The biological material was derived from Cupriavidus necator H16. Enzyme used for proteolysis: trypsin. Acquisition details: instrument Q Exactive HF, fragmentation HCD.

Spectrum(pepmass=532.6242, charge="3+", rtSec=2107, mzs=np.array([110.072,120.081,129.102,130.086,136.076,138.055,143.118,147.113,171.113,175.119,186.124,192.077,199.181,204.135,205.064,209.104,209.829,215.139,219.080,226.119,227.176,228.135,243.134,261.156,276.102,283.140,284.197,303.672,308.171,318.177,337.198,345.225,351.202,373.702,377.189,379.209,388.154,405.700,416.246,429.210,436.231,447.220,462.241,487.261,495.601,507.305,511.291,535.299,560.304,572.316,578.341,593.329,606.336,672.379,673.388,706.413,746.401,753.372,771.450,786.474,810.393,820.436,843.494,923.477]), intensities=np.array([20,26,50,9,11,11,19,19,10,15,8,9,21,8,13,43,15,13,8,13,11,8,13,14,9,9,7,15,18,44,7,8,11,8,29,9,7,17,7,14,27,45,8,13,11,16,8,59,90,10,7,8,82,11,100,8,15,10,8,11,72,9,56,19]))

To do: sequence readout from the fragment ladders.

The neutral mass is 1594.851 Da for the 3+ precursor at m/z 532.6242.

y ladder (C-terminus first), start = water + proton (19.018):
y1 147.113: +128.095 = K
y2 261.156: +114.043 = N
y3 318.177: +57.021 = G
y4 447.220: +129.043 = E
y5 560.304: +113.084 = L/I
y6 673.388: +113.084 = L/I
y7 786.474: +113.086 = L/I
y8 843.494: +57.020 = G
Final y -> MH+: 752.36 = an open gap

b-ion series, N-terminus onward, starting at 1.007 (a proton):
b2 209.104: +208.097 = a gap consistent with A + H
b3 308.171: +99.067 = V
b4 379.209: +71.038 = A
b5 436.231: +57.022 = G
b6 535.299: +99.068 = V
b7 606.336: +71.037 = A
b8 753.372: +147.036 = M(+15.99)
b9 810.393: +57.021 = G
b10 923.477: +113.084 = L/I

Together the steps give {208.097}VAGVAM(+15.99)GLLLEGNK, with each open stretch written as its mass. L = Leu or Ile.

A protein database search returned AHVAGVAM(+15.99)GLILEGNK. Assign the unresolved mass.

208.097 Da is AH, whose residues add up to 208.096.
Peptide mass: 1594.850 Da (calculated).

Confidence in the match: 0.99
Peak identities:
673.388,y6
560.304,y5
606.336,b7
810.393,b9
535.299,b6
843.494,y8
129.102,y1-18
447.220,y4
318.177,y3
209.104,b2
377.189,b8^2
436.231,b5
199.181,internal LI-28
110.072,H immonium
147.113,y1
143.118,internal VA-28
923.477,b10
308.171,b3
405.700,b9^2
507.305,a6
303.672,b7^2
429.210,y4-18
261.156,y2
205.064,internal M(+15.99)G
215.139,internal LE-28
243.134,internal LE
227.176,internal LI
786.474,y7
753.372,b8
171.113,internal VA
276.102,internal AM(+15.99)G
379.209,b4
130.086,y1-17
219.080,internal AM(+15.99)
511.291,prec-64^3
228.135,internal VAG
462.241,b10^2
578.341,a7
284.197,internal GLI
337.198,y6^2